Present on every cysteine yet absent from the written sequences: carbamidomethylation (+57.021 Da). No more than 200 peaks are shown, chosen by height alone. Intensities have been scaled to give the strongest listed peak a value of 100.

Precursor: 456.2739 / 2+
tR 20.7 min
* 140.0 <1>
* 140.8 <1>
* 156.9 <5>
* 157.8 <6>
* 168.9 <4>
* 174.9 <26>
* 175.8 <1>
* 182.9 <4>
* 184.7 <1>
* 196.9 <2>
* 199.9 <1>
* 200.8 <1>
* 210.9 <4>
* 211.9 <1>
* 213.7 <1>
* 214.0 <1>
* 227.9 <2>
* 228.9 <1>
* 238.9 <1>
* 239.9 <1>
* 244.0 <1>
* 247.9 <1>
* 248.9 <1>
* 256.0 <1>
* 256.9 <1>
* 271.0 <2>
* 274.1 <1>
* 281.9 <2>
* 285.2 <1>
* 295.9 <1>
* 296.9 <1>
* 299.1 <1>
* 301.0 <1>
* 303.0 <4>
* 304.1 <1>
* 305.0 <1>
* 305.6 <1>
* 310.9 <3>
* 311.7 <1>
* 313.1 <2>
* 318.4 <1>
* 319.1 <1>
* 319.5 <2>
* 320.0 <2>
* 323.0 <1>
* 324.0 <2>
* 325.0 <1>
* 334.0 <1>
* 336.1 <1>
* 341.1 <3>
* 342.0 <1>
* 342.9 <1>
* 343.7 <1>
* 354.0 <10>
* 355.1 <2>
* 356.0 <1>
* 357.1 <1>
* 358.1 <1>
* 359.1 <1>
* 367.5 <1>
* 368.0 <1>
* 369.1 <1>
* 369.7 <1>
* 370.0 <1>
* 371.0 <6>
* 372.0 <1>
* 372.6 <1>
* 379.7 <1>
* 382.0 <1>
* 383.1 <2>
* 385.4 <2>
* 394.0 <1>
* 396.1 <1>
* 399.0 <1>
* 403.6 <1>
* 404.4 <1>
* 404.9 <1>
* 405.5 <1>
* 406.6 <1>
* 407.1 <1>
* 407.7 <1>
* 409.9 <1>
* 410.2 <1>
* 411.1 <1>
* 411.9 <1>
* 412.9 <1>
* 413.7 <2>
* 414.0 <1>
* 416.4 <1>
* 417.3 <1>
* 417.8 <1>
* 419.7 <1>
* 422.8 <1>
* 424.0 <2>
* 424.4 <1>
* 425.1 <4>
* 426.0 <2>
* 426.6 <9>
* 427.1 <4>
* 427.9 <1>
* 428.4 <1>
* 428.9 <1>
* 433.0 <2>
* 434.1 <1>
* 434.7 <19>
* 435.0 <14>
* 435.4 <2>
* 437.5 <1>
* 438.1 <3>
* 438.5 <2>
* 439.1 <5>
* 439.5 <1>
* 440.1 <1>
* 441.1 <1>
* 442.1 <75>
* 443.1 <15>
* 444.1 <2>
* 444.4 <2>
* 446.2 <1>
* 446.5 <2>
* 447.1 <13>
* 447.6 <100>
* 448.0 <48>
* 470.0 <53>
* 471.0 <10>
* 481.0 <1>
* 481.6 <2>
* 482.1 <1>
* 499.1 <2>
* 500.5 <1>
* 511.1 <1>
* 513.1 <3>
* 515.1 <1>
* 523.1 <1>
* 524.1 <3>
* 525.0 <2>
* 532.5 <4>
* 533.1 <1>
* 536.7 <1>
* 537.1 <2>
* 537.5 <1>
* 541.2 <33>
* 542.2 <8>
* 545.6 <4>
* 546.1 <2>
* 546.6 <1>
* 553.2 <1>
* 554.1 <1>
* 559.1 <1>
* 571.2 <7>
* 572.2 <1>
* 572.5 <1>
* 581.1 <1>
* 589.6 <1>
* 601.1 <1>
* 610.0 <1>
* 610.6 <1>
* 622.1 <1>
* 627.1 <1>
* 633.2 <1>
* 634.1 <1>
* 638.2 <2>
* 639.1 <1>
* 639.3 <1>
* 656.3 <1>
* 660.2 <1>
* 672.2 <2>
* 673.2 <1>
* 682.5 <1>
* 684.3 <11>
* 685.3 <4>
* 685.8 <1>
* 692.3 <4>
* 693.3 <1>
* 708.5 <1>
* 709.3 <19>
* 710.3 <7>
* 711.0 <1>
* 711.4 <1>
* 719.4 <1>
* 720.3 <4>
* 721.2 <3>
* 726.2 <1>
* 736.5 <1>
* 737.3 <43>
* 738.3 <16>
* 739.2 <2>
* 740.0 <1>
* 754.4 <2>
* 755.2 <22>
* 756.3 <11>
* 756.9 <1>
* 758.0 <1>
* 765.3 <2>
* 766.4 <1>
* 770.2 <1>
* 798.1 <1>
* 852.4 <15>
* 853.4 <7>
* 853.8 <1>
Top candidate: RAIEAPVR
Conf.: secure, 99%
Lower-ranked matches: none
Chemical formula: C39H70N14O11; Mass error: -1.8 ppm; Intensity explained: 65%; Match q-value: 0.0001; Precursor neutral mass: 910.533 Da; Order not fixed by the main ion series: none
What each peak is:
156.9: y1-H2O
174.9: y1
210.9: b2-NH3
313.1: a3
341.1: b3
354.0: y3-NH3
355.1: y3-NH3 isotope
371.0: y3
372.0: y3 isotope
425.1: y4-NH3
442.1: y4
443.1: y4 isotope
447.6: parent-H2O 2+
448.0: parent-NH3 2+
470.0: b4
471.0: b4 isotope
513.1: a5
524.1: b5-NH3
541.2: b5
542.2: b5 isotope
571.2: y5
572.2: y5 isotope
638.2: b6
639.1: b6 isotope
684.3: y6
685.3: y6 isotope
709.3: a7
720.3: b7-NH3
737.3: b7
738.3: b7 isotope
755.2: y7
756.3: y7 isotope

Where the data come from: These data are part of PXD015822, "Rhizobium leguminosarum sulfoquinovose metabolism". The sample derives from Rhizobium cf. leguminosarum. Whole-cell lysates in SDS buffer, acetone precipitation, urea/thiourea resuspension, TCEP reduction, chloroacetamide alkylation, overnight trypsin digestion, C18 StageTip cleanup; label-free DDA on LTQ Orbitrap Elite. Sample details: material: whole cell lysate; treatment: sulfoquinovose. Enzyme used for proteolysis: trypsin. Instrument: LTQ Orbitrap Elite, CID. Fragment masses are of low resolution, good to about 0.5 m/z.